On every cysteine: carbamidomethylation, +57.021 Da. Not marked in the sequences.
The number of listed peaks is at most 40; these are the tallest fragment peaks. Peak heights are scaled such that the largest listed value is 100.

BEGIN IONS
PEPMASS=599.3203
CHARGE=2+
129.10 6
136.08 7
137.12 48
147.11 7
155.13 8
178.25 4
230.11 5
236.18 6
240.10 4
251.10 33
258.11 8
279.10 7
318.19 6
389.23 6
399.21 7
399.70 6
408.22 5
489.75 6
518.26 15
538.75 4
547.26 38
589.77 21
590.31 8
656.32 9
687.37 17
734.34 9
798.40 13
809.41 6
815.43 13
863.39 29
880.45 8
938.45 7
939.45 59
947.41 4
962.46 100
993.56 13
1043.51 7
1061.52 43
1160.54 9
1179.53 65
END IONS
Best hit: K(+8)VVETEDAYK(+8)
Confidence: secure
Mods: a heavy SILAC label on K1 and a heavy SILAC label on K10; Formula: C40[13C]12H84N8[15N]4O19; Calculated mass: 1196.6260 Da; Precursor error: +0.1 ppm; Matched intensity: 43%; Organism: Homo sapiens
Peak annotations: y1 +K(+8) = 155.13 | y2 +Y = 318.19 | y3 +A = 389.23 | y6 +TED = 734.34 | y7 +E = 863.39 | y8 +V = 962.46 | y9 +V = 1061.52 | b2 +K(+8)V = 236.18 | b7 = 809.41 | b8 +A = 880.45 | b9 +Y = 1043.51 | y1-H2O = 137.12 | precursor-H2O 2+ = 590.31 | immonium Y = 136.08

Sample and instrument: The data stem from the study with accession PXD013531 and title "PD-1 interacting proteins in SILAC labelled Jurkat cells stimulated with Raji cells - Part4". The sample comes from Homo sapiens. Sample conditions: strain: Jurkat T cells with heavy-labelled Raji B cells; material: PD-1-OST affinity-purified complexes from cell lysate; extract: Strep-Tactin affinity purification. The digesting enzyme was trypsin. Instrument: Orbitrap Fusion Lumos. The peak lists were processed by MaxQuant, which moves fragments of known charge to their 1+ m/z.